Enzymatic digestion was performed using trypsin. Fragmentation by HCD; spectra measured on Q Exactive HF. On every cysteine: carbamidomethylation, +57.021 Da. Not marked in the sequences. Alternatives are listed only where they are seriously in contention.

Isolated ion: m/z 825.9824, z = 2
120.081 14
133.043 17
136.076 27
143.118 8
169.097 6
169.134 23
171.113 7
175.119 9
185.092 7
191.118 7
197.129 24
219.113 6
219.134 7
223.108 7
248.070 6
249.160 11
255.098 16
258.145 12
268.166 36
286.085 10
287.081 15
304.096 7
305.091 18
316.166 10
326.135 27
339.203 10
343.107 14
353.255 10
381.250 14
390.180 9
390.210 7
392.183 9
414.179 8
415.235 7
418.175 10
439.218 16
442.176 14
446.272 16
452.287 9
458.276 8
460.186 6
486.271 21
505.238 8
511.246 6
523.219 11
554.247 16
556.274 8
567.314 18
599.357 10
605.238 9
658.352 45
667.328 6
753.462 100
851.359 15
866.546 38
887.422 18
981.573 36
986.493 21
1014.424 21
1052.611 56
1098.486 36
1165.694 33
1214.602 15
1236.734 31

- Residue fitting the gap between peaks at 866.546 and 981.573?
  For a gap of 115.027, the match is aspartate (D), with residue mass 115.027.

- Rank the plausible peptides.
  AFPVAIADIPPLAVTR, almost certain, 99%

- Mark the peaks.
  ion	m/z
y1	175.119
y4	446.272
y7	753.462
y8	866.546
y9	981.573
y10	1052.611
y11	1165.694
y12	1236.734
b2	219.113
b3	316.166
b4	415.235
b5	486.271
b6	599.357
a2	191.118
a5	458.276
int PVA	268.166
int PVAI	381.250
int PVAIA	452.287
int PVAIAD	567.314
imm F	120.081